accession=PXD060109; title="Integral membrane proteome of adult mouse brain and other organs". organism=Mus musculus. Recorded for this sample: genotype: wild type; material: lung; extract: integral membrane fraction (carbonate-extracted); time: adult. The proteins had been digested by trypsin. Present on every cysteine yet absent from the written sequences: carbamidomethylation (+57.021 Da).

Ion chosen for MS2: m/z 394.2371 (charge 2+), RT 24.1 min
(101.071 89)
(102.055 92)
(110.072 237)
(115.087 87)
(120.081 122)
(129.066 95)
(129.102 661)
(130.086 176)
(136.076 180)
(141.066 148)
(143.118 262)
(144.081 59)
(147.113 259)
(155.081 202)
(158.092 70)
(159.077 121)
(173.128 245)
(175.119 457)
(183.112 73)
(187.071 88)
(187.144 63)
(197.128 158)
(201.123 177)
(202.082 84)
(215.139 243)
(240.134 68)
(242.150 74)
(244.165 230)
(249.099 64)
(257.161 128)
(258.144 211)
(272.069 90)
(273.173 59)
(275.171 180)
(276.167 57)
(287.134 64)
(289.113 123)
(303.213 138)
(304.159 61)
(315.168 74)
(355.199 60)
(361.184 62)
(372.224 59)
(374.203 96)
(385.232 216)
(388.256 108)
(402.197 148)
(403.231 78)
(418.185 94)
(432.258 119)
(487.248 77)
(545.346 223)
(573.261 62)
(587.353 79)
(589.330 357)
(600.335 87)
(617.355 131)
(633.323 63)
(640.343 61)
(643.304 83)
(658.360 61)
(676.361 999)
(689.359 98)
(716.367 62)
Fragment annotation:
175.119,y(1)
403.231,y(3)
215.139,b(2)
158.092,y(1)-NH3
197.128,b(2)-H2O
187.144,a(2)
385.232,precursor-H2O^2+
Leading candidate: TIAVLDR
Estimated probability: 40%
Not ruled out: TLVAVER - 20%; anything else - 40%
Observed mass: 786.460 Da